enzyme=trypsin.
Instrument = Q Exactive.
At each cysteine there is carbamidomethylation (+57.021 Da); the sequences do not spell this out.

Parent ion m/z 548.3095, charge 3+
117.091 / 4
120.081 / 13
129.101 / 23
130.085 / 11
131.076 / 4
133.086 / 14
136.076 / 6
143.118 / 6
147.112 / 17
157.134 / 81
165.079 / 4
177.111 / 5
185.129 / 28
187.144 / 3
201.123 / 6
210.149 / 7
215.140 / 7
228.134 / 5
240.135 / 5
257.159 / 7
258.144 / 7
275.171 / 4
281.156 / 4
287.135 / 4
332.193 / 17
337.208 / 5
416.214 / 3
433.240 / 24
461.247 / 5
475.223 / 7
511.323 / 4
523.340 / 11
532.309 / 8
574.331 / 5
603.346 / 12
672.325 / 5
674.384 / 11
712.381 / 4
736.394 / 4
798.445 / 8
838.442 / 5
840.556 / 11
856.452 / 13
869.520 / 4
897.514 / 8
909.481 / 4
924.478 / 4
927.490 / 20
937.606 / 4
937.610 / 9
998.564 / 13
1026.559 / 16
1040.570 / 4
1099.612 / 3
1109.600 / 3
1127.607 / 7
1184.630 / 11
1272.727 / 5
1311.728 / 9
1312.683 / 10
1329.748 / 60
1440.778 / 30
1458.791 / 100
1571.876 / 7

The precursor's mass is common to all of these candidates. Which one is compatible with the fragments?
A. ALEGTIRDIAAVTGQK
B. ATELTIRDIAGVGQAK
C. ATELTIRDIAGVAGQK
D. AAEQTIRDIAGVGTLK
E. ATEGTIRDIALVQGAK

Best fit: A

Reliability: 99%
What each peak is: y1-H2O at 129.101, y1-NH3 at 130.085, y1 at 147.112, a2 at 157.134, b2 at 185.129, int. TI-CO at 187.144, int. VT at 201.123, int. TI at 215.140, y2-H2O at 257.159, y2-NH3 at 258.144, y2 at 275.171, int. TGQ at 287.135, y3 at 332.193, y4-NH3 at 416.214, y4 at 433.240, y5 at 532.309, y6 at 603.346, y7 at 674.384, b8-H2O at 838.442, b8 at 856.452, b10 at 1040.570, y12 at 1272.727, b13 at 1311.728, y13 at 1329.748, y14-H2O at 1440.778, y14 at 1458.791, y15 at 1571.876